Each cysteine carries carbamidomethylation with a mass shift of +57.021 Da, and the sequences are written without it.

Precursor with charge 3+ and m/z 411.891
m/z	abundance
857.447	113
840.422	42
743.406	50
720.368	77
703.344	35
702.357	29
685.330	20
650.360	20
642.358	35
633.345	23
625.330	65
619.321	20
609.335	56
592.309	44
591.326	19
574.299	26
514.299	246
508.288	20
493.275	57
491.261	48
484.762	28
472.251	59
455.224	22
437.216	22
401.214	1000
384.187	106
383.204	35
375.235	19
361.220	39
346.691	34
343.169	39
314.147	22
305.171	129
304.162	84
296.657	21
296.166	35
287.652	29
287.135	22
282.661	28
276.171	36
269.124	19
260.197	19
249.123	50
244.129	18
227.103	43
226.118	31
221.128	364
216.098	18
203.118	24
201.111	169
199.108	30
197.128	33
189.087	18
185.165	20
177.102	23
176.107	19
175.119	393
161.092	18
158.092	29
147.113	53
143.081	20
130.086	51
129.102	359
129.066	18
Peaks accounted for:
- y1-17, 158.092
- y1, 175.119
- internal PE-28, 199.108
- y3(2+), 201.111
- internal NT, 216.098
- a2, 221.128
- internal PE, 227.103
- b2, 249.123
- internal FK, 276.171
- y2-17, 287.135
- b5-18(2+), 287.652
- b5(2+), 296.657
- y2, 304.162
- y3-18, 383.204
- y3-17, 384.187
- y3, 401.214
- internal KNTQ, 472.251
- y8-17(2+), 484.762
- b4, 491.261
- y8(2+), 493.275
- y4, 514.299
- b5-18, 574.299
- b5, 592.309
- y5-17, 625.330
- y5, 642.358
- b6-18, 702.357
- b6-17, 703.344
- b6, 720.368
- y6, 743.406
- y7-17, 840.422
- y7, 857.447
Shortlist:
1. TFKNTQLPER | near certain, 99%
Calculated mass: 1232.6513 Da | Intensity explained: 72% | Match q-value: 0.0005 | Neutral mass: 1232.651 Da | Order not fixed by the main ion series: T1-F2

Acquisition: Species: Homo sapiens. Recorded for this sample: material: purified recombinant MRN complex with ATM and DNA; strain: Expi293F (expression host); treatment: BS3 crosslinking with 80 bp dsDNA, ATP and ATM; extract: in-gel trypsin digest. Proteins were subjected to digestion with trypsin. Which instrument? Orbitrap Exploris 480. Fragment m/z values are singly charged equivalents where a charge could be assigned, and as recorded otherwise.